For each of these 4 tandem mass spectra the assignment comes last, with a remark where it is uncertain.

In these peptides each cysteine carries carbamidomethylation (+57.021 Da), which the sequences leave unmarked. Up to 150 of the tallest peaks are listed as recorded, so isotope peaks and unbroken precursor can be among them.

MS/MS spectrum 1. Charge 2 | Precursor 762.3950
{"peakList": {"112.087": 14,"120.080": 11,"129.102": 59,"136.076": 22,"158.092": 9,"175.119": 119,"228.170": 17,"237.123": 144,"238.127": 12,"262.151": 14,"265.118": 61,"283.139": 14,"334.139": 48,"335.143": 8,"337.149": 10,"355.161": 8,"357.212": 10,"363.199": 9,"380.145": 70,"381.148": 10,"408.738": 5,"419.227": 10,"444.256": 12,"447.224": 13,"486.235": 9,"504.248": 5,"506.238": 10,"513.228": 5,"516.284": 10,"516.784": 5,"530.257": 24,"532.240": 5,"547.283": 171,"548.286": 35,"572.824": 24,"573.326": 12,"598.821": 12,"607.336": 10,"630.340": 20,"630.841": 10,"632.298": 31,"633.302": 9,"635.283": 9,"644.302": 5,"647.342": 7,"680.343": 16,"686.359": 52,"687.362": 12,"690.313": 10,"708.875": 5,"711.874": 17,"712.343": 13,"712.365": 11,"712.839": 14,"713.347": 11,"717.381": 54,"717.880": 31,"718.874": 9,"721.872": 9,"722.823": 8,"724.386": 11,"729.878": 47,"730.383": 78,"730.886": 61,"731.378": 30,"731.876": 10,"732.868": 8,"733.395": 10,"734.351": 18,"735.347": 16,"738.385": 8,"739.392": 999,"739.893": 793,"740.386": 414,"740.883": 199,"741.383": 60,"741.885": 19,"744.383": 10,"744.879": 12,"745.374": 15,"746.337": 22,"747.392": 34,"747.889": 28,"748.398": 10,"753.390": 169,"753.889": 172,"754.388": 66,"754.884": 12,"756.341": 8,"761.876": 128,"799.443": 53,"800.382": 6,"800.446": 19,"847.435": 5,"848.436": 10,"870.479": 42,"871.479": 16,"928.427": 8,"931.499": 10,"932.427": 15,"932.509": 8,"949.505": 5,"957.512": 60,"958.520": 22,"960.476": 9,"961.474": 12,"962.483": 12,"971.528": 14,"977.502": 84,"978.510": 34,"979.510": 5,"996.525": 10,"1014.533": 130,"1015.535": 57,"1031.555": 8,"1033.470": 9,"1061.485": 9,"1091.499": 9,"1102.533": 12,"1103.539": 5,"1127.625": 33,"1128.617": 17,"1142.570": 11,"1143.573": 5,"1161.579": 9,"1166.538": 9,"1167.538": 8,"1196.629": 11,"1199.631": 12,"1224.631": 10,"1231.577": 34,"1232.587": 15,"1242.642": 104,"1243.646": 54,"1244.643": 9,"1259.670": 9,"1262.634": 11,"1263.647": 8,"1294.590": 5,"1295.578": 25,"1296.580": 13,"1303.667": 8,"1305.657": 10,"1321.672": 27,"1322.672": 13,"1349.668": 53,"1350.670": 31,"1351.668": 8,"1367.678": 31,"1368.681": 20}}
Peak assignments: 175.119 (y1), 262.151 (y2), 363.199 (y3), 547.283 (y5), 408.738 (y7 2+), 444.256 (y8 2+), 1031.555 (y10), 516.284 (y10 2+), 572.824 (y11 2+), 1259.670 (y12), 630.340 (y12 2+), 711.874 (y13 2+), 265.118 (b2), 380.145 (b3), 977.502 (b9), 1161.579 (b11), 1262.634 (b12), 1349.668 (b13), 158.092 (y1-NH3), 530.257 (y5-NH3), 686.359 (y6-NH3), 799.443 (y7-NH3), 870.479 (y8-NH3), 957.512 (y9-NH3), 1014.533 (y10-NH3), 1127.625 (y11-NH3), 1242.642 (y12-NH3), 532.240 (b5-H2O), 690.313 (b7-H2O), 960.476 (b9-NH3), 237.123 (a2), 949.505 (a9), 1321.672 (a13), 753.390 (prec-H2O 2+), 112.087 (immonium R-NH3), 136.076 (immonium Y), 238.127 (a2 isotope), 381.148 (b3 isotope), 516.784 (y10 2+ isotope), 548.286 (y5 isotope), 573.326 (y11 2+ isotope), 630.841 (y12 2+ isotope), 687.362 (y6-NH3 isotope), 753.889 (prec-H2O 2+ isotope), 754.388 (prec-H2O 2+ 2nd isotope), 754.884 (prec-H2O 2+ 3rd isotope), 800.446 (y7-NH3 isotope), 871.479 (y8-NH3 isotope), 958.520 (y9-NH3 isotope), 978.510 (b9 isotope), 979.510 (b9 2nd isotope), 1015.535 (y10-NH3 isotope), 1243.646 (y12-NH3 isotope), 1244.643 (y12-NH3 2nd isotope), 1263.647 (b12 isotope), 1322.672 (a13 isotope), 1350.670 (b13 isotope), 1351.668 (b13 2nd isotope)
Proposed sequence: TYS[Formyl]LGSALRPSTSR
Confidence: strong
Also possible: -

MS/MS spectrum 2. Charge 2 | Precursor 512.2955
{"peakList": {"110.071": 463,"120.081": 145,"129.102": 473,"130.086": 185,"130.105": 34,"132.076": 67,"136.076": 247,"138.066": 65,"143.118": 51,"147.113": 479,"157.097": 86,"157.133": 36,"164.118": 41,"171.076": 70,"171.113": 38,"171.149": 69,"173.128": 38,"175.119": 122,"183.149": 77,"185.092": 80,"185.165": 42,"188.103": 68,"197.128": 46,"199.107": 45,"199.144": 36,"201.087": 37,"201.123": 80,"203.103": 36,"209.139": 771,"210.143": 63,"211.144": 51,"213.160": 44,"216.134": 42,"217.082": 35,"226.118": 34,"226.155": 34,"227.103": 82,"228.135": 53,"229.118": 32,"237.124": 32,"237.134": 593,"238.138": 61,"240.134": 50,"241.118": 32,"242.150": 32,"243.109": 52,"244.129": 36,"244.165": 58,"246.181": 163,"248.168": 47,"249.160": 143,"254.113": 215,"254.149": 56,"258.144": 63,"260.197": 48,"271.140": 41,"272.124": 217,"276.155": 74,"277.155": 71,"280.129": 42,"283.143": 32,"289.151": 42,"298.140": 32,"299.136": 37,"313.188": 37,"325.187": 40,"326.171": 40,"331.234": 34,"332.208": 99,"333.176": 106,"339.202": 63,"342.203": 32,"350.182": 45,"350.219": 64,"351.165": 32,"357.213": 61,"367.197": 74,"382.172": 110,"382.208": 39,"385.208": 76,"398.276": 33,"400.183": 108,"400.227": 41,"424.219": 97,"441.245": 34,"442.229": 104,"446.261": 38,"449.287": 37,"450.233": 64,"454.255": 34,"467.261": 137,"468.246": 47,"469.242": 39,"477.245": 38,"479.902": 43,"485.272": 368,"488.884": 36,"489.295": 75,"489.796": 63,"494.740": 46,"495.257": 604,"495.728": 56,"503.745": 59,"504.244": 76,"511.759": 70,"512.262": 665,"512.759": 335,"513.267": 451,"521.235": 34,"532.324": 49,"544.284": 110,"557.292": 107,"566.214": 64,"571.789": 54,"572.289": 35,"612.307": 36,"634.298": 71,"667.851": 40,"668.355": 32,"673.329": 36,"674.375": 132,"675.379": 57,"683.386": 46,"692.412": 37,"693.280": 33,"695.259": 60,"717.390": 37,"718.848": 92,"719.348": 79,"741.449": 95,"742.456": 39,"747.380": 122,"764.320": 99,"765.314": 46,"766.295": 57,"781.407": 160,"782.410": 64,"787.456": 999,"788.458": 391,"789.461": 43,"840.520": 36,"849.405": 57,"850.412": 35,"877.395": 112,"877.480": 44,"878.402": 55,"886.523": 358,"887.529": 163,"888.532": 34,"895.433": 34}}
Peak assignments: 147.113 (y1), 276.155 (y2), 333.176 (y3), 446.261 (y4), 674.375 (y6), 787.456 (y7), 886.523 (y8), 237.134 (b2), 350.219 (b3), 449.287 (b4), 877.480 (b8), 129.102 (y1-H2O), 130.086 (y1-NH3), 258.144 (y2-H2O), 557.292 (y5-H2O), 332.208 (b3-H2O), 209.139 (a2), 342.203 (int(LVT[Formyl])), 110.071 (immonium H), 130.105 (y1-H2O isotope), 210.143 (a2 isotope), 238.138 (b2 isotope), 675.379 (y6 isotope), 788.458 (y7 isotope), 789.461 (y7 2nd isotope), 887.529 (y8 isotope), 888.532 (y8 2nd isotope)
Proposed sequence: HVLVT[Formyl]LGEK
Confidence: strong
Also possible: -

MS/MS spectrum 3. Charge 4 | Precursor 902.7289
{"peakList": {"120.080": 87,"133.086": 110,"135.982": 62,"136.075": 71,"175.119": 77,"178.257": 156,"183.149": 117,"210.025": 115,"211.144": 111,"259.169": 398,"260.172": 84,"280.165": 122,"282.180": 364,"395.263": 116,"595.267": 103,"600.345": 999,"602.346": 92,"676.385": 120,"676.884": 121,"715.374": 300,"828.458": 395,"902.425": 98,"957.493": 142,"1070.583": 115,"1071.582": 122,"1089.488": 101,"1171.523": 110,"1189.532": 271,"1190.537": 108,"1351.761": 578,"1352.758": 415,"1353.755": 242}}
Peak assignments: 175.119 (y1), 600.345 (y5), 715.374 (y6), 828.458 (y7), 957.493 (y8), 1070.583 (y9), 1351.761 (y12), 676.385 (y12 2+), 1189.532 (b12), 1171.523 (b12-H2O), 183.149 (int(PL-CO)), 211.144 (int(PL)), 282.180 (int(PLA)), 395.263 (int(PLAL)), 676.884 (y12 2+ isotope), 1071.582 (y9 isotope), 1190.537 (b12 isotope), 1352.758 (y12 isotope), 1353.755 (y12 2nd isotope)
Proposed sequence: LGATCGPSACITPVTINESLLVPLALEIDPTVQR isolated at M+2
Confidence: weak
Also possible: LGATCGPSACITPVTIN[Deamidated]ESLLVPLALEIDPTVQR isolated at M+1 (very weak)
The 1 Da shift has two readings: isotope or deamidation.

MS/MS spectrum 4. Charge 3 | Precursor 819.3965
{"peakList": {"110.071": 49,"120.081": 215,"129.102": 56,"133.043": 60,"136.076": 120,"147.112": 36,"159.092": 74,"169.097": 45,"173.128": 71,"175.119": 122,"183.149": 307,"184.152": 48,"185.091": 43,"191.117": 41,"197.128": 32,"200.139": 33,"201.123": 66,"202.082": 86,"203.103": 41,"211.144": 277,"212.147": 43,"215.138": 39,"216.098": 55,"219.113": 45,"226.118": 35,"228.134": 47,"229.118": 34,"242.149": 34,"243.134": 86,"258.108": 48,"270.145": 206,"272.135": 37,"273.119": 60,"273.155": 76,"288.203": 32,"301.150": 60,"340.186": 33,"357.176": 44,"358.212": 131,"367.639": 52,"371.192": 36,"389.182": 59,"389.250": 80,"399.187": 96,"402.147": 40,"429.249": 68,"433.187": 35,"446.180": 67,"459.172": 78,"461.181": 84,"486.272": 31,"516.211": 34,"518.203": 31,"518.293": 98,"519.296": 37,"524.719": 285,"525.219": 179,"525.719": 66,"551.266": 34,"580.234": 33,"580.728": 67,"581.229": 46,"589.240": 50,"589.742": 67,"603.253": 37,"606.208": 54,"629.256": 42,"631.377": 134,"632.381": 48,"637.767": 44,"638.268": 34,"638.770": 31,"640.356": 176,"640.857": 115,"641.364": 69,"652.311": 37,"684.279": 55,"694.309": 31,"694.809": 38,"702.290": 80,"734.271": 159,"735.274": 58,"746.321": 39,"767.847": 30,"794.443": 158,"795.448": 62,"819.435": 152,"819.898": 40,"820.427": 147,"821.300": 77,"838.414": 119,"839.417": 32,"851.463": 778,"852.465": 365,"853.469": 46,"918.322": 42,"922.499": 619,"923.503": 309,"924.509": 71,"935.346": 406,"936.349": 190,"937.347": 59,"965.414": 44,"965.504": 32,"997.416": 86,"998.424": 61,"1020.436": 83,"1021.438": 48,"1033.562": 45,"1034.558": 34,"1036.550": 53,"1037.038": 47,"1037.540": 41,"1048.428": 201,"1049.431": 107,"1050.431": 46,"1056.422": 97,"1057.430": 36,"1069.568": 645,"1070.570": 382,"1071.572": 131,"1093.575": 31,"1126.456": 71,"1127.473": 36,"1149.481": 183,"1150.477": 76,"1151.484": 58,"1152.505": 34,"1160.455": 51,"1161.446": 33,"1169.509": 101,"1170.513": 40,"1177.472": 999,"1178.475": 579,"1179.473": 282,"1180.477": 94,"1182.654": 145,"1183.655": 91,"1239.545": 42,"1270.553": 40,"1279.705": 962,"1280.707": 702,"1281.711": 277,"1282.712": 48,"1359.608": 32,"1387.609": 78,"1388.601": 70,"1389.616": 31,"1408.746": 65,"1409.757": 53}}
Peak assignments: 175.119 (y1), 288.203 (y2), 389.250 (y3), 518.293 (y4), 631.377 (y5), 794.443 (y6), 851.463 (y7), 922.499 (y8), 1069.568 (y9), 1182.654 (y10), 1279.705 (y11), 640.356 (y11 2+), 1408.746 (y12), 446.180 (b3), 606.208 (b4), 734.271 (b5), 367.639 (b5 2+), 821.300 (b6), 935.346 (b7), 1048.428 (b8), 524.719 (b8 2+), 1177.472 (b9), 589.240 (b9 2+), 637.767 (b10 2+), 1387.609 (b11), 694.309 (b11 2+), 767.847 (b12 2+), 402.147 (b6-H2O 2+), 918.322 (b7-NH3), 459.172 (b7-H2O 2+), 1160.455 (b9-NH3), 580.234 (b9-H2O 2+), 580.728 (b9-NH3 2+), 629.256 (b10-NH3 2+), 1020.436 (a8), 1149.481 (a9), 1359.608 (a11), 183.149 (int(PL-CO)), 191.117 (int(FA-CO)), 197.128 (int(TL-H2O)), 200.139 (int(NL-CO)), 202.082 (int(SN)), 211.144 (int(PL)), 215.138 (int(TL)), 216.098 (int(QS)), 219.113 (int(FA)), 228.134 (int(NL)), 243.134 (int(LE)), 340.186 (int(LEP)), 357.176 (int(NLE)), 358.212 (int(PLF)), 429.249 (int(PLFA)), 486.272 (int(PLFAG)), 120.081 (immonium F), 133.043 (immonium C(cam)), 136.076 (immonium Y), 184.152 (int(PL-CO) isotope), 212.147 (int(PL) isotope), 519.296 (y4 isotope), 525.219 (b8 2+ isotope), 525.719 (b8 2+ 2nd isotope), 581.229 (b9-NH3 2+ isotope), 589.742 (b9 2+ isotope), 632.381 (y5 isotope), 638.268 (b10 2+ isotope), 638.770 (b10 2+ 2nd isotope), 640.857 (y11 2+ isotope), 641.364 (y11 2+ 2nd isotope), 694.809 (b11 2+ isotope), 735.274 (b5 isotope), 795.448 (y6 isotope), 852.465 (y7 isotope), 853.469 (y7 2nd isotope), 923.503 (y8 isotope), 924.509 (y8 2nd isotope), 936.349 (b7 isotope), 937.347 (b7 2nd isotope), 1021.438 (a8 isotope), 1049.431 (b8 isotope), 1050.431 (b8 2nd isotope), 1070.570 (y9 isotope), 1071.572 (y9 2nd isotope), 1150.477 (a9 isotope), 1151.484 (a9 2nd isotope), 1178.475 (b9 isotope), 1179.473 (b9 2nd isotope), 1180.477 (b9 3rd isotope), 1183.655 (y10 isotope), 1280.707 (y11 isotope), 1281.711 (y11 2nd isotope), 1282.712 (y11 3rd isotope), 1388.601 (b11 isotope), 1389.616 (b11 2nd isotope), 1409.757 (y12 isotope)
Proposed sequence: RECCQSNLEPLFAGYIETLR
Confidence: very strong
Also possible: -

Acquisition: The specimen is from Homo sapiens. Digested with trypsin. Recorded on Orbitrap Fusion Lumos.